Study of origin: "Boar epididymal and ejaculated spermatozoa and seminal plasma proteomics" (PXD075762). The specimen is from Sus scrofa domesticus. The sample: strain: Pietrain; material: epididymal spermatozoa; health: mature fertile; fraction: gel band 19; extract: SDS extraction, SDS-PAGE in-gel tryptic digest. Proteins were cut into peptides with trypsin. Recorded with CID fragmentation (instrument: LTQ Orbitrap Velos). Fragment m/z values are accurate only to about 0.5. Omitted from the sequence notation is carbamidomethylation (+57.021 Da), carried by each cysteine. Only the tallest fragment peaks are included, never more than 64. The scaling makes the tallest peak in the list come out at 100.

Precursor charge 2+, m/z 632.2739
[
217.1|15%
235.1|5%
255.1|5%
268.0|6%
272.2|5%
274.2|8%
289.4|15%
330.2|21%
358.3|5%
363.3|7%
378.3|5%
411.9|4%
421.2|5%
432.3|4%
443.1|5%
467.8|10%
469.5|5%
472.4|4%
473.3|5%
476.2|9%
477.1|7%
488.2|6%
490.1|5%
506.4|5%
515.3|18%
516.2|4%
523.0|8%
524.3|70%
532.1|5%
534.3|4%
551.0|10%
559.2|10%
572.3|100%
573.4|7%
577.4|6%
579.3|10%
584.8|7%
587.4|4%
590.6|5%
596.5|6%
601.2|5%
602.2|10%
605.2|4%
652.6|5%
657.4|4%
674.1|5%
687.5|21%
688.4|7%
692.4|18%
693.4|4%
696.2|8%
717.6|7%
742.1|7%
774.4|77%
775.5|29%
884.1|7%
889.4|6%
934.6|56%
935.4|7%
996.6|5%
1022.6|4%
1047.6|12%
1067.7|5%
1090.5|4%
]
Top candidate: SEICSDPWNR
Reliability: 99%
Formula: C52H78N16O19S; Monoisotopic mass: 1262.5350 Da; Precursor neutral mass: 1262.533 Da
Identified fragments: b2 (217.1); y2-NH3 (272.2); y2 (289.4); b3 (330.2); y7^2 (467.8); b4-H2O (472.4); y8^2 (524.3); b5-H2O (559.2); y4 (572.3); y4 isotope (573.4); b5 (577.4); y5 (687.5); y5 isotope (688.4); b6 (692.4); b6 isotope (693.4); y6 (774.4); y6 isotope (775.5); y7 (934.6); y7 isotope (935.4); y8 (1047.6)